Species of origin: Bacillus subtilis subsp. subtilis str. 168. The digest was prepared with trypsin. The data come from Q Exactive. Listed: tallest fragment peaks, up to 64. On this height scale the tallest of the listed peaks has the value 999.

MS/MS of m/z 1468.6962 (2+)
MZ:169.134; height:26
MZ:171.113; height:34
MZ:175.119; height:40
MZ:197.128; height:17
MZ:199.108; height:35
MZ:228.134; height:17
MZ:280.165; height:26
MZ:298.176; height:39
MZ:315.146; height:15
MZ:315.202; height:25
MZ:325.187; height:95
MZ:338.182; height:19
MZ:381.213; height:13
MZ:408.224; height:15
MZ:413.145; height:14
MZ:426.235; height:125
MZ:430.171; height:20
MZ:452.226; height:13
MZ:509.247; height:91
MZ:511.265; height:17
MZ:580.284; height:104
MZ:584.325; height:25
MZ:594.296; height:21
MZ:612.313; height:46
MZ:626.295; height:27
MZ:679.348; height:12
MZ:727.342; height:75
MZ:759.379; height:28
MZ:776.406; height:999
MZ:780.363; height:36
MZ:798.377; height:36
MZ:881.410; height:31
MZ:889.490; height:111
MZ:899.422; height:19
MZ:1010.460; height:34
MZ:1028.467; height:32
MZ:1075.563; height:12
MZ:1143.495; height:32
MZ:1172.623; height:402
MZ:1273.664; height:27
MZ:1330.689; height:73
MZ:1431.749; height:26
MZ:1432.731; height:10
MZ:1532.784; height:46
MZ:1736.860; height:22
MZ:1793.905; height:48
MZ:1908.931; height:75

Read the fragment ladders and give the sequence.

From precursor m/z 1468.6962 and charge 2+, the neutral mass comes to 2935.378 Da.

The y-ion series, read from the C-terminus, with a start of 19.018 (water plus a proton):
y1 175.119: +156.101 = R
y2 338.182: +163.063 = Y
y3 452.226: +114.044 = N
y4 509.247: +57.021 = G
y5 580.284: +71.037 = A
y6 679.348: +99.064 = V
y7 776.406: +97.058 = P
y8 889.490: +113.084 = L/I
y9 1075.563: +186.073 = W
y10 1172.623: +97.060 = P
y11 1273.664: +101.041 = T
y12 1330.689: +57.025 = G
y13 1431.749: +101.060 = T
y14 1532.784: +101.035 = T
y16 1736.860: +204.076 = tentatively C + T, or F + G, or G + M(+15.99), order unknown
The whole peptide (MH+) lies 1199.53 above the last y ion, matching a gap (residues unknown)

b series, reading in from the N-terminus, initial value a proton (1.007):
b2 199.108: +198.101 = tentatively P + T, order unknown
b3 298.176: +99.068 = V
b4 426.235: +128.059 = Q
b5 612.313: +186.078 = W
b6 727.342: +115.029 = D
b7 798.377: +71.035 = A
b8 899.422: +101.045 = T
b9 1028.467: +129.045 = E
b10 1143.495: +115.028 = perhaps D

b 1143.495 plus y 1736.860 differs from the neutral mass plus two protons by 57.04 = G

From these steps alone: {198.101}VQWDATE{115.028}G{204.076}TTGTPWLPVAGNYR. L = Leu or Ile.

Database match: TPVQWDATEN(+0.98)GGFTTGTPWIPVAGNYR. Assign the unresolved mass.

The gap of 198.101 is TP, calculated 198.100.
The gap of 115.028 is N(+0.98), calculated 115.027.
The gap of 204.076 is GF, calculated 204.090.
Calculated mass 2935.378 Da; observed 2935.378 Da.

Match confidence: 99%
Peak labels:
- y7, 776.406
- y10, 1172.623
- b4, 426.235
- y8, 889.490
- y5, 580.284
- int. PVQ, 325.187
- y4, 509.247
- y18, 1908.931
- b6, 727.342
- y12, 1330.689
- y17, 1793.905
- b5, 612.313
- y14, 1532.784
- y1, 175.119
- b3, 298.176
- b7-H2O, 780.363
- b7, 798.377
- b2, 199.108
- b9-H2O, 1010.460
- a2, 171.113
- b10, 1143.495
- b9, 1028.467
- b8-H2O, 881.410
- y7-NH3, 759.379
- int. PVQWD, 626.295
- y11, 1273.664
- y13, 1431.749
- b3-H2O, 280.165
- int. PV-CO, 169.134
- y16, 1736.860
- int. QWD, 430.171
- y2, 338.182
- b8, 899.422
- int. VQ, 228.134
- int. PV, 197.128
- int. PVQW, 511.265
- b4-H2O, 408.224
- int. QW, 315.146
- y3, 452.226
- y6, 679.348
- y9, 1075.563